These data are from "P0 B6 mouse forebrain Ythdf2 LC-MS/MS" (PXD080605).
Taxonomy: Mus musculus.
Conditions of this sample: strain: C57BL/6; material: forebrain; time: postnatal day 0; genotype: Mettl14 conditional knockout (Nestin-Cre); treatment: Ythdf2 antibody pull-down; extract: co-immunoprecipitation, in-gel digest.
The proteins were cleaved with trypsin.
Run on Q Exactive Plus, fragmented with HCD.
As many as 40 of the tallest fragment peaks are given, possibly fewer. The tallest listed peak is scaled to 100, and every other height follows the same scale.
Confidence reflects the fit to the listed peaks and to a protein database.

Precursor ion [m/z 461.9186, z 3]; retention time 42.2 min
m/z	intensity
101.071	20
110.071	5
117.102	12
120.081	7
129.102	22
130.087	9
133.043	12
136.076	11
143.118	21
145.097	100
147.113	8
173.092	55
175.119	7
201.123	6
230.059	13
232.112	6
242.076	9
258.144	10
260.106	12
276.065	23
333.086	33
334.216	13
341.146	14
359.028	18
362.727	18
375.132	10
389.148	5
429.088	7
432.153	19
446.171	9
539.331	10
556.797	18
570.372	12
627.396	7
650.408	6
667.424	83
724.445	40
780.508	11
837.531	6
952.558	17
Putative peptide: TAVC[Carbamidomethyl]D[Carbamidomethyl]IPPRGLK (confidence 0.70)
Observed mass: 1382.734 Da
Peak labels: y1-H2O (129.102) | y1-NH3 (130.087) | imm. C(cam) (133.043) | a2 (145.097) | y1 (147.113) | b2 (173.092) | VC[Carbamidomethyl]-CO internal (232.112) | VC[Carbamidomethyl] internal (260.106) | C[Carbamidomethyl]D[Carbamidomethyl] internal (333.086) | y6++ (334.216) | VC[Carbamidomethyl]D[Carbamidomethyl] internal (432.153) | C[Carbamidomethyl]D[Carbamidomethyl]I internal (446.171) | y9++ (556.797) | y5 (570.372) | y6 (667.424) | y7 (780.508) | y8 (952.558)